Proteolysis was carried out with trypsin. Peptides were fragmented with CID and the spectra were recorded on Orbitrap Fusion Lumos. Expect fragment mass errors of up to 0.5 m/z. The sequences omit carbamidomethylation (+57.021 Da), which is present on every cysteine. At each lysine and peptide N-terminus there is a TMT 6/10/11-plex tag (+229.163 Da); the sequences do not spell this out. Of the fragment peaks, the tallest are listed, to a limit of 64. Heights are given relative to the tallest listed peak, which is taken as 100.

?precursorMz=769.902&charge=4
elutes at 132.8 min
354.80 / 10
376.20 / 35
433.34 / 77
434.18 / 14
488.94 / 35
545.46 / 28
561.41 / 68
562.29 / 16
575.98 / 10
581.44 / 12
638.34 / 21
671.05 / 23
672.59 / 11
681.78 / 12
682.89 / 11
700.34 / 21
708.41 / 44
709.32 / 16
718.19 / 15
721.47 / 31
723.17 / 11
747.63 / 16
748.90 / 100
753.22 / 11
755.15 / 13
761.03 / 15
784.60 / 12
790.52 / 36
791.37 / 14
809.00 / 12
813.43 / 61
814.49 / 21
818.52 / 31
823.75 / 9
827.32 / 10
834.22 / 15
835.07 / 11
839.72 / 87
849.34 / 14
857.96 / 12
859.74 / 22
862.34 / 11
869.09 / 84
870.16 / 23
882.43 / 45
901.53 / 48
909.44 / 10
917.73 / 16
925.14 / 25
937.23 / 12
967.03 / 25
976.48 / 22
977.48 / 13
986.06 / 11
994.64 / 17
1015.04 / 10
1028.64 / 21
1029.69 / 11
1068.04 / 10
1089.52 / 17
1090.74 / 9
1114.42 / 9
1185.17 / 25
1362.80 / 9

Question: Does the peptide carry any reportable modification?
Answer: Yes - oxidation to kynurenine on W15.

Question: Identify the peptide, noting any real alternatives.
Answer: TQLGAIYIDASCLTW[Trp->Kynurenin]EGQQFQGK, high

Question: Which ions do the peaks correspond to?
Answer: 354.80 [y4 2+]; 376.20 [y1]; 433.34 [y2]; 434.18 [y2 isotope]; 488.94 [b7 2+]; 561.41 [y3]; 562.29 [y3 isotope]; 575.98 [y8 2+]; 671.05 [y9 2+]; 681.78 [b11 2+]; 700.34 [b5]; 708.41 [y4]; 709.32 [y4 isotope]; 721.47 [y10 2+]; 813.43 [b6]; 814.49 [b6 isotope]; 818.52 [b13 2+]; 857.96 [y12 2+]; 869.09 [b14 2+]; 901.53 [y13 2+]; 937.23 [y14 2+]; 976.48 [b7]; 977.48 [b7 isotope]; 994.64 [y15 2+]; 1028.64 [b16 2+]; 1089.52 [b8]; 1185.17 [b19 2+]; 1362.80 [b11]

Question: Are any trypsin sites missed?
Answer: No missed cleavages.

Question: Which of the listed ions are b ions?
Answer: b5, b6, b7, b8, b11, b13, b14, b16 and b19.

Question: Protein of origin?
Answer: Nuclear transport factor 2 (NUTF2, P61970), residues 27 to 49.